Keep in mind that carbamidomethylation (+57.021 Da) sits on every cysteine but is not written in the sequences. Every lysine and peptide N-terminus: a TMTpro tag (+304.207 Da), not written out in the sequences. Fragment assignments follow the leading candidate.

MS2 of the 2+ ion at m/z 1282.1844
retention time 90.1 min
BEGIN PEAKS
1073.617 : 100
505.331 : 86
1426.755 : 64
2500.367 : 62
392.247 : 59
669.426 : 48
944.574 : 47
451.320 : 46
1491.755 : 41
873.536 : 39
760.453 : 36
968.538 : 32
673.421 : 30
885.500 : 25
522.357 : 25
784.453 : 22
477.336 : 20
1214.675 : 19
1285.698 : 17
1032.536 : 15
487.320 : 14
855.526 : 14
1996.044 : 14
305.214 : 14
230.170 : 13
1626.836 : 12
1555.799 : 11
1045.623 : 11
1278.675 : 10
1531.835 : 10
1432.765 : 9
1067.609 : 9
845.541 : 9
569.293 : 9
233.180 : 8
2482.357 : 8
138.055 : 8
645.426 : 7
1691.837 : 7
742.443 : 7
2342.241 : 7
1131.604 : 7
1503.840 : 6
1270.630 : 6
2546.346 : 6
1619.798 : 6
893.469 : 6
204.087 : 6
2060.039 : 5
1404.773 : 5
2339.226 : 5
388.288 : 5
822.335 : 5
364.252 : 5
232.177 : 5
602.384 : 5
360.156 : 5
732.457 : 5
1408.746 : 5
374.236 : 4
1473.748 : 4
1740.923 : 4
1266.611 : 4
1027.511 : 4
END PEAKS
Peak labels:
mz,ion
451.320,y_1
522.357,y_2
669.426,y_3
784.453,y_4
885.500,y_5
1032.536,y_6
1131.604,y_7
1278.675,y_8
1619.798,y_11
392.247,b_1
505.331,b_2
602.384,b_3
673.421,b_4
760.453,b_5
873.536,b_6
944.574,b_7
1073.617,b_8
1285.698,b_10
1432.765,b_11
1531.835,b_12
968.538,y_6-CH4SO
1067.609,y_7-CH4SO
1214.675,y_8-CH4SO
1426.755,y_10-CH4SO
1555.799,y_11-CH4SO
1626.836,y_12-CH4SO
487.320,b_2-H2O
742.443,b_5-H2O
855.526,b_6-H2O
364.252,a_1
477.336,a_2
645.426,a_4
732.457,a_5
845.541,a_6
1045.623,a_8
1404.773,a_11
1503.840,a_12
360.156,int. PDF
569.293,int. PASLAE
305.214,tag ion
Assignment: SLPASLAEPDFVM[Oxidation]TDFAK
Confidence: 99%
Alternatives: none close
Modifications: oxidation on M13
Chemical formula: C104[13C]14H185N21[15N]4O35S
Theoretical neutral mass: 2562.3537 Da
Intensity explained: 79%
Cleavages seen: 16 of 17
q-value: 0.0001

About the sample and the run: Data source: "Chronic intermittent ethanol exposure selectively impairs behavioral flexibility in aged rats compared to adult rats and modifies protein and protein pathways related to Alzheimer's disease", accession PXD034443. Species of origin: Rattus norvegicus. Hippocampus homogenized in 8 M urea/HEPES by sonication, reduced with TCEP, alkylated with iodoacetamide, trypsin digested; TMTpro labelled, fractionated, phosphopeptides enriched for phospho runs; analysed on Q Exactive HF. Conditions of this sample: material: hippocampus; time: aged (70 weeks old at start); tmt mix: ethanol gavage and water gavage rats; fraction: 3. The protease here was trypsin. Spectra from Q Exactive HF.